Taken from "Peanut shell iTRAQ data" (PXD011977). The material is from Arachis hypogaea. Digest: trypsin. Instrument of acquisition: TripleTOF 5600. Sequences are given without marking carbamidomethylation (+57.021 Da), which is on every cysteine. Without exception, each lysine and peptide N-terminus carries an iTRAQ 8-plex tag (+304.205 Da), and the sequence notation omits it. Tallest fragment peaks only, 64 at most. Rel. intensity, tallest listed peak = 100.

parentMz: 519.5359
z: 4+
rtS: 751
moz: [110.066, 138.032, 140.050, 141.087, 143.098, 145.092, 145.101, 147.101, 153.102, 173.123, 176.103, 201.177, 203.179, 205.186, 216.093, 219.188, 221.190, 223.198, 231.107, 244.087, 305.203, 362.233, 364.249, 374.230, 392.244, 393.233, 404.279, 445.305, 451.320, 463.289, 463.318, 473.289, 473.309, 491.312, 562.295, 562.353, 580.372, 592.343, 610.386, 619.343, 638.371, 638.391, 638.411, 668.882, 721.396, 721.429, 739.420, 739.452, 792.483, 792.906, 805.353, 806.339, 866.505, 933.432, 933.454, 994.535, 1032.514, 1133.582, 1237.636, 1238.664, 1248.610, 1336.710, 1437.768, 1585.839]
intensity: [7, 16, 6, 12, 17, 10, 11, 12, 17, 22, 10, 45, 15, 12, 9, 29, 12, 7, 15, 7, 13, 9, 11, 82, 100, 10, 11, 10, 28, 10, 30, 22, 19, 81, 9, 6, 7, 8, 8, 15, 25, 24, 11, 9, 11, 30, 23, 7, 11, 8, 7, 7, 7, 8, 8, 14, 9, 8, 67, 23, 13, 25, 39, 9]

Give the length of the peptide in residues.
12 amino acid residues.

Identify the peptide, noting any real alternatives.
1) SVFTVNEEEREK	99%

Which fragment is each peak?
ion	m/z
b1	392.24
b2	491.31
y7	1237.64
y9	1437.77
b4-18	721.43
a2	463.32
y1	451.32
y8	1336.71
b3	638.39
b4	739.42
b2-18	473.31
y5	994.54
a1	364.25
y6(2+)	562.30
y10(2+)	792.91
a3	610.39
y2	580.37
y2-18	562.35

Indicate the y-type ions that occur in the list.
y1, y2, y5, y6, y7, y8, y9 and y10.

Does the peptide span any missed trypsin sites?
1; cleavage was missed after R10.

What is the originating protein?
glutathione transferase (Ahy_A04g019674, A0A444ZNA3), residues 113 to 124; it is shared, with other genes numbering 2.